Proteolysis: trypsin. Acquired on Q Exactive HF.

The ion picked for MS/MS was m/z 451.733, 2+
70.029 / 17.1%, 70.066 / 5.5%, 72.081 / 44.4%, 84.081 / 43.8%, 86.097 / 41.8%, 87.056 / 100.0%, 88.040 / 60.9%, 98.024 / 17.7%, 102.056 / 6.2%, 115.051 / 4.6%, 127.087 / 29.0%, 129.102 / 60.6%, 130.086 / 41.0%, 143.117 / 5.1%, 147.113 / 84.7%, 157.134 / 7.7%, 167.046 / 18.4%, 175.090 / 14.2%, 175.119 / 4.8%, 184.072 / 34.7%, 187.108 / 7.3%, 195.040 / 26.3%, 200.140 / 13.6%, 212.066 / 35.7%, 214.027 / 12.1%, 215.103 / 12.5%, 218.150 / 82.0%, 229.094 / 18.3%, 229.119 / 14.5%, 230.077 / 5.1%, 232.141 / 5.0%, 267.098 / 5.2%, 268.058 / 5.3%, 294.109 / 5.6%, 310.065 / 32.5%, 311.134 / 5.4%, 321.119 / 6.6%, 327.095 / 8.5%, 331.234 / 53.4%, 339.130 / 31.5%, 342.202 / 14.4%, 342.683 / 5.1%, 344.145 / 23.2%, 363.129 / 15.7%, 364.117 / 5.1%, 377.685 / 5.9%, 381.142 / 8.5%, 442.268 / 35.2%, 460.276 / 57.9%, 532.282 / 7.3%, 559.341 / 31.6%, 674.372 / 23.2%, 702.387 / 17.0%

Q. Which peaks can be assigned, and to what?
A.
y1	147.11
y2	218.15
y3	331.23
y4	460.28
y5	559.34
y6	674.37
b2	229.09
y1-H2O	129.10
y1-NH3	130.09
y2-H2O	200.14
y4-H2O	442.27
b2-NH3	212.07
b3-NH3	327.10
a1	87.06
internal DV-CO	187.11
internal DV	215.10
internal VE	229.12
internal ND	230.08
internal VEL	342.20
internal DVE	344.15
immonium V	72.08
immonium K-NH3	84.08
immonium L/I	86.10
immonium D	88.04
immonium E	102.06

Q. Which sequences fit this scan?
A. NNDVELAK
Confidence in the match: 99%
Other contenders: n/a

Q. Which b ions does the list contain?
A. b2.

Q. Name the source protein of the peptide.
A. ATP-dependent Clp protease ATP-binding subunit ClpX (clpX, A0A1I7NGC1, Hyphomicrobium facile), residues 99 to 106; it is shared, with other genes numbering 1.